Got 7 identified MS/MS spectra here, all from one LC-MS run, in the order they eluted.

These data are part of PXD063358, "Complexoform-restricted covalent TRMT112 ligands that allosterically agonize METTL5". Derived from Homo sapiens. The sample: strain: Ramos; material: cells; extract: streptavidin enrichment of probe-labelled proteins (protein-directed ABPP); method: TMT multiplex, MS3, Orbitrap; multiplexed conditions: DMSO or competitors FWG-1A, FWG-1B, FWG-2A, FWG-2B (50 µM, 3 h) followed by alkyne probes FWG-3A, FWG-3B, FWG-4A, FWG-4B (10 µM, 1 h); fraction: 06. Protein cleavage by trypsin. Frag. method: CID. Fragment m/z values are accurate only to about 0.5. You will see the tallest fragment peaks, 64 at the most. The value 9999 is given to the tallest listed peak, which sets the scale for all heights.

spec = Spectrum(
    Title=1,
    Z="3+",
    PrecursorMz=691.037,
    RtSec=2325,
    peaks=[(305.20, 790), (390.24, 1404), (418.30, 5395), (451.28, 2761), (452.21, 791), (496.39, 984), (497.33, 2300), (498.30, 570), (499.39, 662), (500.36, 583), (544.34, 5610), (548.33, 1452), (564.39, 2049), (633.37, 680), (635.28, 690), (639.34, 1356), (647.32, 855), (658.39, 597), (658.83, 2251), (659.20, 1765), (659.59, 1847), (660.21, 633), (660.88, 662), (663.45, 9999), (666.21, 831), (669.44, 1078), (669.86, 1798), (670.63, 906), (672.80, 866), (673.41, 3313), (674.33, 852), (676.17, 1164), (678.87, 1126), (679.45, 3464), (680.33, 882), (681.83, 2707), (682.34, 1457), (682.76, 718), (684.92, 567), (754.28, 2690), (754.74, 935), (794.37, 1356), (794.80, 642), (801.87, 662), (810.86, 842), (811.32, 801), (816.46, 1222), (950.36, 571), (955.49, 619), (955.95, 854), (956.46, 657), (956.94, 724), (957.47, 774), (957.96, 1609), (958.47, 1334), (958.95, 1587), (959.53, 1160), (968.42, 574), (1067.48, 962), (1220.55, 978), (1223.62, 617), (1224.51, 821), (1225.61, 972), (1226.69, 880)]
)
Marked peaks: 451.28 y1, 564.39 y2, 679.45 y3, 816.46 y4, 639.34 y9²⁺, 794.37 b4, 968.42 b6, 1067.48 b7, 754.28 b11²⁺, 810.86 b12²⁺, 950.36 b6-H2O, 801.87 b12-H2O²⁺, 452.21 y1+i, 680.33 y3+i
Peptide call: (tmtpro)-TIC(cam)DSSVSTHDLK(tmtpro) (0.99)
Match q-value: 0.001; Precursor neutral mass: 2070.089 Da; Order taken from the database: T1-D4, S8-T9

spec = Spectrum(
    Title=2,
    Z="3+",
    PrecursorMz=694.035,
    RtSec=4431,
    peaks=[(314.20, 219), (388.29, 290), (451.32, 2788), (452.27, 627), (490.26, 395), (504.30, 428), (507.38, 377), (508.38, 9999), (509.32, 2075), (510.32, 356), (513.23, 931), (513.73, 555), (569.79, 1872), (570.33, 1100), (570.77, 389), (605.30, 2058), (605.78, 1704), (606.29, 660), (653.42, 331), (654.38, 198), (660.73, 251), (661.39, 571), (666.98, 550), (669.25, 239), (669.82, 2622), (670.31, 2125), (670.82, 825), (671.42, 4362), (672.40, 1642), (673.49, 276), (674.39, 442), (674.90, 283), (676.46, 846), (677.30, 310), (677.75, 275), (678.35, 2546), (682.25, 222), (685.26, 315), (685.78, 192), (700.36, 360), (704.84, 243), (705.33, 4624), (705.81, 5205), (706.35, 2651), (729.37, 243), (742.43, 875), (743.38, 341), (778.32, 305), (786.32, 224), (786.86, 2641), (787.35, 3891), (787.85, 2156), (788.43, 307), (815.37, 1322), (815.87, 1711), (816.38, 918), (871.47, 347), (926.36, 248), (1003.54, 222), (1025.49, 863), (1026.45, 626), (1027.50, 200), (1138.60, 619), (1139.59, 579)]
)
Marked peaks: 451.32 y1, 508.38 y2, 671.42 y3, 742.43 y4, 871.47 y5, 700.36 b3, 926.36 b5, 1025.49 b6, 513.23 b6²⁺, 1138.60 b7, 569.79 b7²⁺, 605.30 b8²⁺, 669.82 b9²⁺, 705.81 b10²⁺, 787.35 b11²⁺, 815.87 b12²⁺, 653.42 y3-H2O, 509.32 y2+i, 672.40 y3+i, 743.38 y4+i, 1026.45 b6+i
Peptide call: (tmtpro)-M(ox)M(ox)TPEVLAEAYGK(tmtpro) (0.99)
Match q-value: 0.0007; Precursor neutral mass: 2079.083 Da; Order taken from the database: M1-T3, P4-E5

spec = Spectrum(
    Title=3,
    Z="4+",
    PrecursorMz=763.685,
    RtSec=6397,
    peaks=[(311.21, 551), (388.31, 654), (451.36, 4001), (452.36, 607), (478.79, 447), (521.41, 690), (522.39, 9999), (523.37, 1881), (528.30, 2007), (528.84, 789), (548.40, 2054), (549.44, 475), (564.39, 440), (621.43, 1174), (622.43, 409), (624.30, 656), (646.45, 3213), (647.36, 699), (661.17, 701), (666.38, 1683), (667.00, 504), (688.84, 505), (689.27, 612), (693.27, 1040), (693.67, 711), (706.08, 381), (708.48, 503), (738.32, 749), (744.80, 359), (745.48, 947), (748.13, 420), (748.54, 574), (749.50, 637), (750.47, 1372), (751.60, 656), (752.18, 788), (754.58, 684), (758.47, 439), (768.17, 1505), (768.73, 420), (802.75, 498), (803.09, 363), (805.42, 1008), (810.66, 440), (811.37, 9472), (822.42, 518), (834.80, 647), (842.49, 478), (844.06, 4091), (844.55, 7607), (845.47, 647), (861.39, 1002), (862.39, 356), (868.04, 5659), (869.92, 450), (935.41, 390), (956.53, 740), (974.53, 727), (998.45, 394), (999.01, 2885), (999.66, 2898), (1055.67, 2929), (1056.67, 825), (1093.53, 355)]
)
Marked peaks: 451.36 y1, 522.39 y2, 621.43 y3, 311.21 y3²⁺, 750.47 y4, 999.01 y12²⁺, 666.38 y12³⁺, 646.45 b3, 842.49 b5, 956.53 b6, 1055.67 b7, 528.30 b7²⁺, 805.42 b12²⁺, 452.36 y1+i, 523.37 y2+i, 622.43 y3+i, 647.36 b3+i, 751.60 y4+i, 1056.67 b7+i
Peptide call: (tmtpro)-EVIPVNVPEAQEEMK(tmtpro)EVAK(tmtpro) (0.90)
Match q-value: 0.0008; Precursor neutral mass: 3050.711 Da; Order taken from the database: E1-I3, P4-V5, P8-E12, E13-K15

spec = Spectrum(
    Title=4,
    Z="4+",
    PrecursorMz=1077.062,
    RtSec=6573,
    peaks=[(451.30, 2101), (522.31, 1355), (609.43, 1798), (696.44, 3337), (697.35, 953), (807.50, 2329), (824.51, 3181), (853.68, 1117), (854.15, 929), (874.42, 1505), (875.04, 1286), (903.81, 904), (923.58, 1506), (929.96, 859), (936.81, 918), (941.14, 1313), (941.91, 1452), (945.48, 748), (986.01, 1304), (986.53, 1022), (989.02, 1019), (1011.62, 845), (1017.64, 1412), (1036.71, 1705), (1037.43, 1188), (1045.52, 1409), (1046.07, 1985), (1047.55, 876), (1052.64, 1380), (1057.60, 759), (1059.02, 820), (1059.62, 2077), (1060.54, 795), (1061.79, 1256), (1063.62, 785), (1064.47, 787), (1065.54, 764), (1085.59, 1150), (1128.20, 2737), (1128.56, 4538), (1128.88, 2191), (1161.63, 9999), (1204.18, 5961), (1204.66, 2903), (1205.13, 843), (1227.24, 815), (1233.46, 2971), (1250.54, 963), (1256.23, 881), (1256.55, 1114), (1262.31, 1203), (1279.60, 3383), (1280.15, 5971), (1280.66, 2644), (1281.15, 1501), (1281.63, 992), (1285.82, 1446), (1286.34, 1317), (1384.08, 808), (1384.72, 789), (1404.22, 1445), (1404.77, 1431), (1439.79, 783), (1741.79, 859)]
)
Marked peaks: 451.30 y1, 522.31 y2, 609.43 y3, 696.44 y4, 824.51 y5, 923.58 y6, 1052.64 y7, 986.01 b11²⁺, 1036.71 b12²⁺, 903.81 b17³⁺, 1085.59 b23³⁺, 1128.56 b24³⁺, 1741.79 b25²⁺, 1161.63 b25³⁺, 1204.18 b26³⁺, 1262.31 b28³⁺, 1285.82 b29³⁺, 807.50 y5-NH3, 697.35 y4+i
Peptide call: (tmtpro)-K(tmtpro)DIENQYETQITQIEHEVSSSGQEVQSSAK(tmtpro) (0.90)
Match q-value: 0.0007; Precursor neutral mass: 4304.219 Da; Order taken from the database: K1-I11, Q13-E17, V18-Q23

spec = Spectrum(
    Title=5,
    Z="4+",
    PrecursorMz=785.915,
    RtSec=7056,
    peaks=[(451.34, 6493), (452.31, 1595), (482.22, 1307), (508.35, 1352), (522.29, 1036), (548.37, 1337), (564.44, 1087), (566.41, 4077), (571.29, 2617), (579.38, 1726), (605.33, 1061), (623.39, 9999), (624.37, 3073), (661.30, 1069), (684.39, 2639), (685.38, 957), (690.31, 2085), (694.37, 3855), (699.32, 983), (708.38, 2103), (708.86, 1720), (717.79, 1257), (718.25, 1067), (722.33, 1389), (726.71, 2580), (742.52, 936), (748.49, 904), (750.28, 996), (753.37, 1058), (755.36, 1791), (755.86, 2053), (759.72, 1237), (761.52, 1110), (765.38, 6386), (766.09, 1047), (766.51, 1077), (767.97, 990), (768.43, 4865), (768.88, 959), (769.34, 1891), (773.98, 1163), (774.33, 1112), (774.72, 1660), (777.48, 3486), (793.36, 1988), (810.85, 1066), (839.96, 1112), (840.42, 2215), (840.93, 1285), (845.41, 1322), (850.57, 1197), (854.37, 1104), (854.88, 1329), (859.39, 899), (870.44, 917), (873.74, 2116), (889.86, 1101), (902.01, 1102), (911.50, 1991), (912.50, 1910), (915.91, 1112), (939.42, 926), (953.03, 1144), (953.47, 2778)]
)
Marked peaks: 451.34 y1, 566.41 y2, 623.39 y3, 694.37 y4, 765.38 y5, 873.74 y17²⁺, 902.01 y18²⁺, 571.29 b6, 684.39 b7, 911.50 b9, 755.36 b16²⁺, 548.37 y2-H2O, 605.33 y3-H2O, 482.22 b5-H2O or y7²⁺, 452.31 y1+i, 624.37 y3+i, 685.38 b7+i
Peptide call: (ac)-ATATIALQVNGQQGGGSEPAAAAAVVAAGDK(tmtpro) (0.90)
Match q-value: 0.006; Precursor neutral mass: 3139.631 Da; Order taken from the database: A1-A6, Q8-V9, N10-Q13, S17-V26

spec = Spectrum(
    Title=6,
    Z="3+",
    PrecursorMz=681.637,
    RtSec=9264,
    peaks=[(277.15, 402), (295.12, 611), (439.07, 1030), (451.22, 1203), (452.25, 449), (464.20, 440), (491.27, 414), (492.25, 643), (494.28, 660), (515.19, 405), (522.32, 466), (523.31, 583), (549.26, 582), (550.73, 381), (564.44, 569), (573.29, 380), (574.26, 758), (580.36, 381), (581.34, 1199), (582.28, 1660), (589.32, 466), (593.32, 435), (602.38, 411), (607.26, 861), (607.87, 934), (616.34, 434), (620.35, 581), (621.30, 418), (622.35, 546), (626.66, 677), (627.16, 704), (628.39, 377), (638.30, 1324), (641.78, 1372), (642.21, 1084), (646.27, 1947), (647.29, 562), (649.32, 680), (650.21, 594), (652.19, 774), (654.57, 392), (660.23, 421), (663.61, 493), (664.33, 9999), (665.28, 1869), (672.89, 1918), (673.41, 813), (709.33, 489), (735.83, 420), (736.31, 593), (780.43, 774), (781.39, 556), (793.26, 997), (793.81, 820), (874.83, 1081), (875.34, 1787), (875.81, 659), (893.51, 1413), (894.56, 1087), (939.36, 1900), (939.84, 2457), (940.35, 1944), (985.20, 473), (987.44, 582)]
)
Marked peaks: 295.12 y2, 573.29 y4, 523.31 b2, 709.33 b3, 780.43 b4, 893.51 b5, 793.26 b11²⁺, 874.83 b12²⁺, 939.84 b13²⁺, 277.15 y2-H2O
Peptide call: (tmtpro)-FAWAIDM(ox)ADEDYEF (0.90)
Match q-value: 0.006; Precursor neutral mass: 2041.889 Da; Order taken from the database: F1-A2, D6-E10

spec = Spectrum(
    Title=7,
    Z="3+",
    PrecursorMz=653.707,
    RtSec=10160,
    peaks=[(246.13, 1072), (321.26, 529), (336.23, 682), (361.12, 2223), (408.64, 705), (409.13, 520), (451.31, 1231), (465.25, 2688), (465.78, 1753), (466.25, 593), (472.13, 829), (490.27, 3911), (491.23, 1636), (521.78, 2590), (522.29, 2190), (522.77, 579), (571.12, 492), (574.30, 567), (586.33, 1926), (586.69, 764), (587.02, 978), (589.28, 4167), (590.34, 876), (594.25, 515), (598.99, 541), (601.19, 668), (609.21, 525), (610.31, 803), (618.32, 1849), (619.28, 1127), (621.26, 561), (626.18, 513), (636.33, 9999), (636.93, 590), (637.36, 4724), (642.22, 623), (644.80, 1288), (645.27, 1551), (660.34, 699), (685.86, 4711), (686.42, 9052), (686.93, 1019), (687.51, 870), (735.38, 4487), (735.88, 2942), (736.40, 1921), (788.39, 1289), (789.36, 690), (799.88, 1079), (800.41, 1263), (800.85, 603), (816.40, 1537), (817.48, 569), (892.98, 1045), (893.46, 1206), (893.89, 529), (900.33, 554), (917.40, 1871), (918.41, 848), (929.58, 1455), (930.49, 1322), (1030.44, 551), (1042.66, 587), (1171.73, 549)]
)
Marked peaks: 246.13 y2, 361.12 y3, 490.27 y4, 589.28 y5, 660.34 y6, 788.39 y7, 917.40 y8, 1030.44 y9, 636.33 y11²⁺, 574.30 b3, 816.40 b5, 929.58 b6, 465.25 b6²⁺, 1042.66 b7, 521.78 b7²⁺, 1171.73 b8, 586.33 b8²⁺, 685.86 b10²⁺, 735.38 b11²⁺, 800.41 b12²⁺, 893.46 b14²⁺, 472.13 y4-H2O, 642.22 y6-H2O, 491.23 y4+i, 590.34 y5+i, 789.36 y7+i, 817.48 b5+i, 918.41 y8+i
Peptide call: (tmtpro)-VLGIELLEQAVEDAR (0.99)
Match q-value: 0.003; Precursor neutral mass: 1958.099 Da; Order taken from the database: V1-G3